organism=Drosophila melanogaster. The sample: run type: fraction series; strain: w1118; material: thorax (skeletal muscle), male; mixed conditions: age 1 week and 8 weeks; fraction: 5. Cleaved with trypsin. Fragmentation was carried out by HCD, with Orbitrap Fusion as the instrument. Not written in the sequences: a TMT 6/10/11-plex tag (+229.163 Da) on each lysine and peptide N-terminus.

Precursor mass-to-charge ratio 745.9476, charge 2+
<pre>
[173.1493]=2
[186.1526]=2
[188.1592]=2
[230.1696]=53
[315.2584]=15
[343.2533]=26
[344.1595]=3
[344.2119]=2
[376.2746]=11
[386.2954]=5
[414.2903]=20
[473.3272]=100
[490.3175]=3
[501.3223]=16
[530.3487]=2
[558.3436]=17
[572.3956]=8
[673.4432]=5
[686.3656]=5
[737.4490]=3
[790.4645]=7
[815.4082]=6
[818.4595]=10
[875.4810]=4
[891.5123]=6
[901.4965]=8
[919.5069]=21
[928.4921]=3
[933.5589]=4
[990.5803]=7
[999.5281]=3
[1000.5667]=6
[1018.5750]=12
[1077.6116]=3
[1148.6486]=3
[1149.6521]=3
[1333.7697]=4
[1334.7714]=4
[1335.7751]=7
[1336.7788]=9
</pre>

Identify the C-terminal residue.
That is lysine (K).

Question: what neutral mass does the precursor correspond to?
1489.881 Da, which is the difference m/z − 1.00728 multiplied by 2.

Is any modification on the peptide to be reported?
No modification to report.

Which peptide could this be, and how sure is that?
LASGPYTVPK (prob. 90%)

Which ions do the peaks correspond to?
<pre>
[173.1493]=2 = n/a
[186.1526]=2 = n/a
[188.1592]=2 = n/a
[230.1696]=53 = cleaved tag
[315.2584]=15 = a1
[343.2533]=26 = b1
[344.1595]=3 = n/a
[344.2119]=2 = n/a
[376.2746]=11 = y1
[386.2954]=5 = a2
[414.2903]=20 = b2
[473.3272]=100 = y2
[490.3175]=3 = n/a
[501.3223]=16 = b3
[530.3487]=2 = a4
[558.3436]=17 = b4
[572.3956]=8 = y3
[673.4432]=5 = y4
[686.3656]=5 = n/a
[737.4490]=3 = n/a
[790.4645]=7 = a6
[815.4082]=6 = n/a
[818.4595]=10 = b6
[875.4810]=4 = n/a
[891.5123]=6 = a7
[901.4965]=8 = b7-H2O
[919.5069]=21 = b7
[928.4921]=3 = n/a
[933.5589]=4 = y6
[990.5803]=7 = y7
[999.5281]=3 = n/a
[1000.5667]=6 = b8-H2O
[1018.5750]=12 = b8
[1077.6116]=3 = y8
[1148.6486]=3 = y9
[1149.6521]=3 = y9 iso1
[1333.7697]=4 = n/a
[1334.7714]=4 = n/a
[1335.7751]=7 = n/a
[1336.7788]=9 = n/a
</pre>